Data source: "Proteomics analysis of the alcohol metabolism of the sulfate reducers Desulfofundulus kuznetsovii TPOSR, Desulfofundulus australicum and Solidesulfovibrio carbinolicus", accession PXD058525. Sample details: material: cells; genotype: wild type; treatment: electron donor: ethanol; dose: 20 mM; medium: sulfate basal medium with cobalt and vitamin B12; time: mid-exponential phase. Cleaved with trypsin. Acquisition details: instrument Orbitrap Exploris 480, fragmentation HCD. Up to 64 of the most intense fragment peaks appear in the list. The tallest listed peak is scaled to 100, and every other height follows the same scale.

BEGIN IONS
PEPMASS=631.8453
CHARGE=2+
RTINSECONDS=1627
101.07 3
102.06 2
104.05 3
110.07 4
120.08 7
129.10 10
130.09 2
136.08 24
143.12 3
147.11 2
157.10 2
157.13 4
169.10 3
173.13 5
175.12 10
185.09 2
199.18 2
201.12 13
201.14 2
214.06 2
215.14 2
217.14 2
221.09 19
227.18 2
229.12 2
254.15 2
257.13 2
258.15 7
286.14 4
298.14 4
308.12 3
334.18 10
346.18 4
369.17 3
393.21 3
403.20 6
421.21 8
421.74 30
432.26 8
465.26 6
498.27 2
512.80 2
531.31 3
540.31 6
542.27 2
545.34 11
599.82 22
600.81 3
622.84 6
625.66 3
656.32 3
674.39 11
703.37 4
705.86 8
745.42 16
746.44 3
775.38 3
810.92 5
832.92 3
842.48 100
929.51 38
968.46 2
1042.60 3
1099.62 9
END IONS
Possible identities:
- YGLSPAELSAVR (prob. 99%)
Mods: none; Share of listed intensity explained: 71%; Bond coverage: 9 of 11; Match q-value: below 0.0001; Observed mass: 1261.676 Da; Residues whose order the peaks leave open: S9-V11
Ion assignments: 102.06 is E immonium, 136.08 is Y immonium, 157.10 is internal SP-CO, 169.10 is internal PA, 173.13 is internal LS-CO, 175.12 is y1, 185.09 is internal SP, 201.12 is internal LS, 221.09 is b2, 258.15 is internal GLS, 298.14 is internal PAE, 334.18 is b3, 393.21 is a4, 403.20 is b4-H2O, 421.21 is b4, 421.74 is y8²⁺, 432.26 is y4, 465.26 is y9²⁺, 512.80 is y10-H2O²⁺, 545.34 is y5, 622.84 is precursor-H2O²⁺, 674.39 is y6, 745.42 is y7, 842.48 is y8, 929.51 is y9, 1042.60 is y10, 1099.62 is y11